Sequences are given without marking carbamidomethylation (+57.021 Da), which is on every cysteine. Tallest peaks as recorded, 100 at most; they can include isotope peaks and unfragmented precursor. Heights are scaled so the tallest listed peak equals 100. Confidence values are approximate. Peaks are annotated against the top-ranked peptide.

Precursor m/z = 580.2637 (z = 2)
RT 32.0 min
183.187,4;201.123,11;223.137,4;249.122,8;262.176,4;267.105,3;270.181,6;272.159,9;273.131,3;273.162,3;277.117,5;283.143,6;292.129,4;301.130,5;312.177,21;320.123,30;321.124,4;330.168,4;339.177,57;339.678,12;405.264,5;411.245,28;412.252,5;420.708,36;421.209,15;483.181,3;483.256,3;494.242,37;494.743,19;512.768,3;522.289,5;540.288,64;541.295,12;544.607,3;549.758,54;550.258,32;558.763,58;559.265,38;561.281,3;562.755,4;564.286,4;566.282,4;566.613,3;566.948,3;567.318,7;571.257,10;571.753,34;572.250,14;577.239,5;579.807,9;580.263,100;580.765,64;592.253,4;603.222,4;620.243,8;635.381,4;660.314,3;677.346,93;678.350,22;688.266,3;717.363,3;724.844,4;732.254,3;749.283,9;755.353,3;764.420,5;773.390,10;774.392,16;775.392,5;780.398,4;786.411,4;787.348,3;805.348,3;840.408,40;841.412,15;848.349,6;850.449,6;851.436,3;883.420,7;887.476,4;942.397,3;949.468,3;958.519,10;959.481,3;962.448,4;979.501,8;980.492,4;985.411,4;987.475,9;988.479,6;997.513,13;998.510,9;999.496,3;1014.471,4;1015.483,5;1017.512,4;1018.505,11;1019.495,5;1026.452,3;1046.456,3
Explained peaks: 267.105 = int HE; 292.129 = a2+; 301.130 = int YH; 312.177 = y2+; 320.123 = b2+; 321.124 = b2+ iso1; 330.168 = y5-H2O++; 339.177 = y5++; 339.678 = y5++ iso1; 411.245 = y3+; 412.252 = y3+ iso1; 420.708 = y6++; 421.209 = y6++ iso1; 483.181 = b3+; 494.242 = y7++; 494.743 = y7++ iso1; 540.288 = y4+; 541.295 = y4+ iso1; 571.257 = parent-H2O++; 571.753 = parent-NH3++; 572.250 = parent-NH3++ iso1; 577.239 = int FYHE; 580.263 = parent++; 580.765 = parent++ iso1; 592.253 = a4+; 620.243 = b4+; 660.314 = y5-NH3+; 677.346 = y5+; 678.350 = y5+ iso1; 749.283 = b5+; 840.408 = y6+; 841.412 = y6+ iso1; 848.349 = b6+; 985.411 = b7+; 987.475 = y7+; 988.479 = y7+ iso1
Best match: (+43.01)-EFYHEVHR (99%)
Elemental formula: C52H70N16O15 | Theoretical neutral mass: 1158.5207 Da | Precursor error: -6.7 ppm | Taxon: Homo sapiens

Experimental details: Source organism: Homo sapiens. Peptides were produced with trypsin as the protease. Which fragmentation method? HCD.